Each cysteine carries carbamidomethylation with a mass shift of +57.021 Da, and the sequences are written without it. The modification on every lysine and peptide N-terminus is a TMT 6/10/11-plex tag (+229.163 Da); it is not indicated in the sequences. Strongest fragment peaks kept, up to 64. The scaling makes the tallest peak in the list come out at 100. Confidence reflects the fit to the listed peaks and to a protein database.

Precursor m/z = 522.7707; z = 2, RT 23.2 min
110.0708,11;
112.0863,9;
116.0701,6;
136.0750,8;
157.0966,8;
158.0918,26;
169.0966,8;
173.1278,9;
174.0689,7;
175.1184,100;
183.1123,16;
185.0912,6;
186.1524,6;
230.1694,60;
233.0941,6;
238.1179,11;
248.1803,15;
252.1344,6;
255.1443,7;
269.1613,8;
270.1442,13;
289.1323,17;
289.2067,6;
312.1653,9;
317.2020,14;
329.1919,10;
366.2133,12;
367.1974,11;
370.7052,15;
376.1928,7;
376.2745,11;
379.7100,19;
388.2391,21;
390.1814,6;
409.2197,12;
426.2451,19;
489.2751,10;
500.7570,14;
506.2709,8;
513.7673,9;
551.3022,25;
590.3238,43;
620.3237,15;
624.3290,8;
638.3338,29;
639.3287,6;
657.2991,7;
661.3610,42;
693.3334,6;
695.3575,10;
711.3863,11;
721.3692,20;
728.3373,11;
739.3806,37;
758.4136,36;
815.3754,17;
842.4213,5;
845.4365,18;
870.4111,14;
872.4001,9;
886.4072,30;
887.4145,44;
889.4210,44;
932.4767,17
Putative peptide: SAYSTMR [secure, 99%]
Calculated mass: 1043.5273 Da
Mass error: -0.4 ppm
Bond coverage: 6 of 6
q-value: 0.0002
Protein match: Cytochrome P450 1B1 (Cyp1b1, Q64429)
Location: 147-153
Species: Mus musculus
Precursor neutral mass: 1043.527 Da
Peak assignments: 175.12 = y1, 657.30 = y5, 728.34 = y6, 317.20 = b1, 388.24 = b2, 551.30 = b3, 638.33 = b4, 739.38 = b5, 158.09 = y1-NH3, 289.13 = y2-NH3, 390.18 = y3-NH3, 620.32 = b4-H2O, 721.37 = b5-H2O, 289.21 = a1, 711.39 = a5, 513.77 = p-H2O++, 112.09 = immonium R-NH3, 136.08 = immonium Y, 230.17 = whole tag

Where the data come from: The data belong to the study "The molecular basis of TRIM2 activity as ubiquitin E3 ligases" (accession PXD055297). Species listed for the study: Homo sapiens and Mus musculus. Recorded for this sample: method: TMT isobaric labelling, high pH reversed-phase fractionation, nanoLC-MS/MS DDA; fraction: fraction 7. The protein sample was treated with trypsin for digestion. Fragmentation was done with HCD.